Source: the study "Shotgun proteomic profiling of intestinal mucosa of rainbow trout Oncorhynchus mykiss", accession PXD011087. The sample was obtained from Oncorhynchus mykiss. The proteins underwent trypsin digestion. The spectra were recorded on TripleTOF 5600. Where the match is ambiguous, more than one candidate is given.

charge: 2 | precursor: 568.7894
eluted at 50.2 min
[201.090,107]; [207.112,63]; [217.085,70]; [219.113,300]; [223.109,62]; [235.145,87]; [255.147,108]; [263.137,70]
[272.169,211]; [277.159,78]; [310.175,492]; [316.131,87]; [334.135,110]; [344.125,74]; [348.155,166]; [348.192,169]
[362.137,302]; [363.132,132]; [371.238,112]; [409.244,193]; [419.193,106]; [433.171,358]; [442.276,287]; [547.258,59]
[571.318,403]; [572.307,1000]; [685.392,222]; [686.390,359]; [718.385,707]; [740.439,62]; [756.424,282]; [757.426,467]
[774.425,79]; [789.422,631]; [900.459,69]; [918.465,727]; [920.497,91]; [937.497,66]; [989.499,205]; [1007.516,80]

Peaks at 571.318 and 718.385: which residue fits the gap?
A difference of 147.067 is observed; it matches phenylalanine (F), residue mass 147.068.

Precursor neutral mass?
1135.564 Da, found by subtracting 1.00728 from the m/z and multiplying the difference by 2.

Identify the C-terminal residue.
Arginine [R].

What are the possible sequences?
FAEAFEAVPR
Estimated confidence: high
Competing matches: none

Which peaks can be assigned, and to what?
272.169  y(2)
371.238  y(3)
442.276  y(4)
571.318  y(5)
718.385  y(6)
789.422  y(7)
918.465  y(8)
989.499  y(9)
219.113  b(2)
348.155  b(3)
419.193  b(4)
255.147  y(2)-17
277.159  y(5)-18(2+)
900.459  y(8)-18